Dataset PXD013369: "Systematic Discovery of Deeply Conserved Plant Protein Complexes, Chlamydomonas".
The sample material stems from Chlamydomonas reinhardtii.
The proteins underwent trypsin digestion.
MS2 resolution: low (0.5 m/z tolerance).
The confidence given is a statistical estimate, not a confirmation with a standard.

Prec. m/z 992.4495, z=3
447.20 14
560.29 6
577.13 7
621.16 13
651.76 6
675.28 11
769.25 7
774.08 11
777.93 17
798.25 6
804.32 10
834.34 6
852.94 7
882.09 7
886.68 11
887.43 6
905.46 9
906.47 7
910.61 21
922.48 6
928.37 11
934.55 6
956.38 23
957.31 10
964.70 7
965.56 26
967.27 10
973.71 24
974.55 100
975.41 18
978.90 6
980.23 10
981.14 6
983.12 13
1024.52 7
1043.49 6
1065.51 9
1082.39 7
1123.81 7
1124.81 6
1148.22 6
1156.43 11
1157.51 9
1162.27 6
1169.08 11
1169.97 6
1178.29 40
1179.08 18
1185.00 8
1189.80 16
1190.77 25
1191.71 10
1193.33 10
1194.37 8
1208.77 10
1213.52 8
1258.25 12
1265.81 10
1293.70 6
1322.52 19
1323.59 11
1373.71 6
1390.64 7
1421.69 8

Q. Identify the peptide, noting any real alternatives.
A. QC(+57.02)TAC(+57.02)PPLDLGGGNLVEQC(+57.02)TEDLGSQR
Assignment confidence: 0.99

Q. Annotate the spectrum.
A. 447.20 y4; 560.29 y5; 621.16 b5; 675.28 y6; 777.93 b15++; 798.25 b7-NH3; 804.32 y7; 882.09 y16++; 905.46 y8; 910.61 y17++; 928.37 b8; 956.38 b18++; 967.27 y18++; 1024.52 y19++; 1043.49 b9; 1065.51 y9; 1156.43 b10; 1157.51 b10 M+1; 1169.08 y22-H2O++; 1178.29 y22++; 1193.33 y10; 1194.37 y10 M+1; 1208.77 b22++; 1213.52 b11; 1258.25 y23++; 1322.52 y11; 1323.59 y11 M+1; 1421.69 y12

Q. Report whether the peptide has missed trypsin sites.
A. Zero missed sites.

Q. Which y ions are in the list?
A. y4, y5, y6, y7, y8, y9, y10, y11, y12, y16, y17, y18, y19, y22 and y23.